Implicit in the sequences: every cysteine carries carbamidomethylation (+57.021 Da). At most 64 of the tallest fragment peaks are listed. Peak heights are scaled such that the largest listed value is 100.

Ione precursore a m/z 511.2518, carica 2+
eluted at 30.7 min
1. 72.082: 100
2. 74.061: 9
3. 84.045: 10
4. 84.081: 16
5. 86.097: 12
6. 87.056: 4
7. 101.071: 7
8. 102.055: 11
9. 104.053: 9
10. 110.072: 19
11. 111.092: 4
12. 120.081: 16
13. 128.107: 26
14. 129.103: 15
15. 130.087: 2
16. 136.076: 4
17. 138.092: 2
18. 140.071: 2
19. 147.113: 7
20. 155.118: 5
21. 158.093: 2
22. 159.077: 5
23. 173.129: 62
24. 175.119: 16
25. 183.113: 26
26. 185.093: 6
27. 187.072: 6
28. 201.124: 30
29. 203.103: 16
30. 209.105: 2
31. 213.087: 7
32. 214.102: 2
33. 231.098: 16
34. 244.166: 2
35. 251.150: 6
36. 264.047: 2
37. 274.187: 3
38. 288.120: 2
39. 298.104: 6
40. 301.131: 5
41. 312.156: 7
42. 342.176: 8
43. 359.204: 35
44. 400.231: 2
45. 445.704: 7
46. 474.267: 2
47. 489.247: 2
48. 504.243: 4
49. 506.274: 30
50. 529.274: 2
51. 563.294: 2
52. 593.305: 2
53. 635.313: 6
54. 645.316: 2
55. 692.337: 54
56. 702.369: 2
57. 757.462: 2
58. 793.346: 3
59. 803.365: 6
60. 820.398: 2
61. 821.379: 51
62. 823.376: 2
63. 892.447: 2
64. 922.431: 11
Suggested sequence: VTEGEFPSR [very strong]
Modifications: none
Elemental formula: C44H68N12O16
Matched intensity: 73%
Bonds covered: 7 of 8
Protein: F-box DNA helicase 1 (FBH1, Q8NFZ0)
Protein's organism: Homo sapiens
Measured neutral mass: 1020.489 Da
Order not fixed by the main ion series: P7-S8
Peak labels:
Imm-V: 72.082
Imm-T: 74.061
Imm-E-H2O: 84.045
Imm-E: 102.055
Imm-F: 120.081
y1-NH3: 158.093
int. EG-CO: 159.077
a2: 173.129
y1: 175.119
b2-H2O: 183.113
int. PS: 185.093
int. EG: 187.072
b2: 201.124
int. TE-CO: 203.103
int. TE-H2O: 213.087
int. TE: 231.098
int. TEG: 288.120
b3-H2O: 312.156
y3-NH3: 342.176
y3: 359.204
y4-NH3: 489.247
y4: 506.274
y5: 635.313
y6: 692.337
y7-H2O: 803.365
y7: 821.379
y8: 922.431

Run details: Organism: Homo sapiens. Sample conditions: method: label-free. Protease used: trypsin. Fragmented by HCD.